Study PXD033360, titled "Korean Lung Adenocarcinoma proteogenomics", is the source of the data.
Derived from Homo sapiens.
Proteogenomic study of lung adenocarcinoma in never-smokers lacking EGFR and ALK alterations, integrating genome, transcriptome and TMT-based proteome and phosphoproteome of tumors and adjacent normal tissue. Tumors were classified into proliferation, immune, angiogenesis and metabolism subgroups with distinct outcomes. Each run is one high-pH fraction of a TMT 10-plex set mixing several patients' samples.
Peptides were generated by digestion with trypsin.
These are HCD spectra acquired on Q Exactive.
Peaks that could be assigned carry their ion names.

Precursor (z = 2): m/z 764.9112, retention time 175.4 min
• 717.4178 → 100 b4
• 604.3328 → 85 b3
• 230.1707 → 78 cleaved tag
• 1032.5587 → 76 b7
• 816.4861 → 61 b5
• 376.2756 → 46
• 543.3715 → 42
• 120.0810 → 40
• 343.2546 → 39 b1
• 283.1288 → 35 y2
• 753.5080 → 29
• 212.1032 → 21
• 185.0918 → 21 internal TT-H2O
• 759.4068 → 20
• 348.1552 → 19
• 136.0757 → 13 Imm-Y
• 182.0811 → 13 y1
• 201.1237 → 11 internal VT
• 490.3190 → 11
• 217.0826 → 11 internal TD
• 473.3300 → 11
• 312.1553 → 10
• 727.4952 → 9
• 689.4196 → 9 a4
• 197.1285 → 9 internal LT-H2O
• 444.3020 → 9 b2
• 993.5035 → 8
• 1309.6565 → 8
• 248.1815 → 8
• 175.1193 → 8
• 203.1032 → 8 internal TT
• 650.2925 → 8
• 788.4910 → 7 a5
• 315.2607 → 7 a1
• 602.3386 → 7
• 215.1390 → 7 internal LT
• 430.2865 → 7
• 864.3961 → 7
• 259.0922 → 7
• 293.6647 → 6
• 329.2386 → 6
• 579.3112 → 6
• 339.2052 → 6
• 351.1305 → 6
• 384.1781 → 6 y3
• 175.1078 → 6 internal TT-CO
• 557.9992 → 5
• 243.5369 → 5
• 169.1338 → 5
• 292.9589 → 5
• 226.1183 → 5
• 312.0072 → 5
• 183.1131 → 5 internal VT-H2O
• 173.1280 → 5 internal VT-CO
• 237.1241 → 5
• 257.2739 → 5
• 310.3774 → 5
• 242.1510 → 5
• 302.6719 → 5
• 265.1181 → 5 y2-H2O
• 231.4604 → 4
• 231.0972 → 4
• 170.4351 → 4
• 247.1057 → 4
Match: [TMT6plex]-LTC[Carbamidomethyl]LVTDLTTY (prob. 99%)
Mods: a TMT 6/10/11-plex tag on the N-terminus and carbamidomethylation on C3; Chemical formula: C65[13C]4H114N13[15N]O22S; Calculated monoisotopic mass: 1527.8057 Da; Error: +1.4 ppm; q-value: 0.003; Peptide ends: one end was not made by the enzyme